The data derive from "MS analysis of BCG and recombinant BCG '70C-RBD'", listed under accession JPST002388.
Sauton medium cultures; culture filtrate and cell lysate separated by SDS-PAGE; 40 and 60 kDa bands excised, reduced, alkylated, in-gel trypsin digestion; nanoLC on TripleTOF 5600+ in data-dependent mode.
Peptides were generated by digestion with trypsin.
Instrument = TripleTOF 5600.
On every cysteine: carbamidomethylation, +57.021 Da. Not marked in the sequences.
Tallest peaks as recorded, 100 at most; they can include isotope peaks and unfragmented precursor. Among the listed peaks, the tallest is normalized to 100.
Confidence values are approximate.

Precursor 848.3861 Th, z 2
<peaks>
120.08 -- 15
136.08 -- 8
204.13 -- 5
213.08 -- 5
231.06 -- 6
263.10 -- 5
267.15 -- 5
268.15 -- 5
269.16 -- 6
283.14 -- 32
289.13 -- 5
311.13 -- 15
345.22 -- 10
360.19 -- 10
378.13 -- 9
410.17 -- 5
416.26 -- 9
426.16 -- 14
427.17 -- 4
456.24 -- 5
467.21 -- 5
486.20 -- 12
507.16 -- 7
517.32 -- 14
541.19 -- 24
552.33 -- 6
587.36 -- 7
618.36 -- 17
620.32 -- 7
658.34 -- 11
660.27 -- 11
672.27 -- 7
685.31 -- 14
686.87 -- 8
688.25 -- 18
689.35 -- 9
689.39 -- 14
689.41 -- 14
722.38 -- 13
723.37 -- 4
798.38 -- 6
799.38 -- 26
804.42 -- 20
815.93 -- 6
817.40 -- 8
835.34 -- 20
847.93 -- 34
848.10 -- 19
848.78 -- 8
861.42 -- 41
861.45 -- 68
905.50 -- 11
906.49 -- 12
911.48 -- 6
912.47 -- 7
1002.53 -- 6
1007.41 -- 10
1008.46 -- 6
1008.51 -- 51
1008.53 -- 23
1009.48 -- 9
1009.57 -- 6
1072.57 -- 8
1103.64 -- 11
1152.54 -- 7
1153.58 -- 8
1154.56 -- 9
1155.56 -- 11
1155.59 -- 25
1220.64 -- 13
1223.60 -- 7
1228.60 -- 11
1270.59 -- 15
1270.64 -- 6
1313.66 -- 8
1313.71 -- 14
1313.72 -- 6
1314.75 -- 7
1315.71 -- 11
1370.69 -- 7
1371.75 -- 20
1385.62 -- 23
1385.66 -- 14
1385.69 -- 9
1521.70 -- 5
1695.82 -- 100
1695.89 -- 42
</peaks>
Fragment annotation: 345.22 y3 +GIR | 416.26 y4 +A | 517.32 y5 +T | 618.36 y6 +T | 689.39 y7 +A | 804.42 y8 +D | 861.45 y9 +G | 1008.51 y10 +F | 1155.59 y11 +F | 1270.59 y12 +D | 1385.62 y13 +D | 311.13 b2 +FY | 426.16 b3 +D | 541.19 b4 +D | 688.25 b5 +F | 835.34 b6 +F | 283.14 a2 | 410.17 internal DFF | 120.08 immonium F | 136.08 immonium Y | 427.17 b3 13C
Best candidate: FYDDFFGDATTAGIR
Match probability: 0.99
PTMs: none; Chemical formula: C78H106N18O25; Monoisotopic mass: 1694.7577 Da; Error: -0.0 ppm; Matched intensity: 35%; Bonds covered: 11 of 14; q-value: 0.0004